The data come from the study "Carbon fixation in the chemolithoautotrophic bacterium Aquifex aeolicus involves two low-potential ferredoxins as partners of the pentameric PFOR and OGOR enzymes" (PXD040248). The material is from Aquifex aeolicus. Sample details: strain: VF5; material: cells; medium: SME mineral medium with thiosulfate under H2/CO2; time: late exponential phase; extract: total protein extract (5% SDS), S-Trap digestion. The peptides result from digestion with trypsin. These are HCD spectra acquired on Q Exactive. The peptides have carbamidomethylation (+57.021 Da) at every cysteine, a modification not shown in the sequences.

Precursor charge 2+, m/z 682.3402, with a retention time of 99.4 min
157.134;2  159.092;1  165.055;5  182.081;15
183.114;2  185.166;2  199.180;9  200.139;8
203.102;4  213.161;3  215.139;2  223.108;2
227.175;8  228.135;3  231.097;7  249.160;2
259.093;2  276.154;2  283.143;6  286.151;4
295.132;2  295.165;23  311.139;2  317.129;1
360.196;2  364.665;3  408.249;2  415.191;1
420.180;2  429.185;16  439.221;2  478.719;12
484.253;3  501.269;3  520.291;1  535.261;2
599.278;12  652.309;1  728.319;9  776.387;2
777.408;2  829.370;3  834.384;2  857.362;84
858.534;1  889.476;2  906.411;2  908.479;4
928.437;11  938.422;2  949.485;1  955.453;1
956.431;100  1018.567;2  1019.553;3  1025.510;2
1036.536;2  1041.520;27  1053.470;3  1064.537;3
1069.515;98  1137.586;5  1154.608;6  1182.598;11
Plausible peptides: {"REPTDEEVLLY": "confident"}
Mods: none; Calculated mass: 1362.6667 Da; Precursor error: -0.6 ppm; Matched intensity: 84%; Bond coverage: 8 of 10; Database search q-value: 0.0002; Source protein: Pyruvate carboxylase c-terminal domain (pycA, O67484); Cleavage: one end was not made by the enzyme; Order not fixed by the main ion series: R1-E2, P3-T4
Ions assigned:
mz,ion
182.081,y1
185.166,internal-VL-CO
199.180,internal-LL-CO
213.161,internal-VL
227.175,internal-LL
231.097,internal-EE-CO
259.093,internal-EE
286.151,b2
295.165,y2
364.665,b6^2
408.249,y3
420.180,b7-H2O^2
429.185,b7^2
478.719,b8^2
484.253,b4
535.261,b9^2
599.278,b5
728.319,b6
829.370,a7
857.362,b7
928.437,a8
938.422,b8-H2O
956.431,b8
1041.520,a9
1069.515,b9
1154.608,a10
1182.598,b10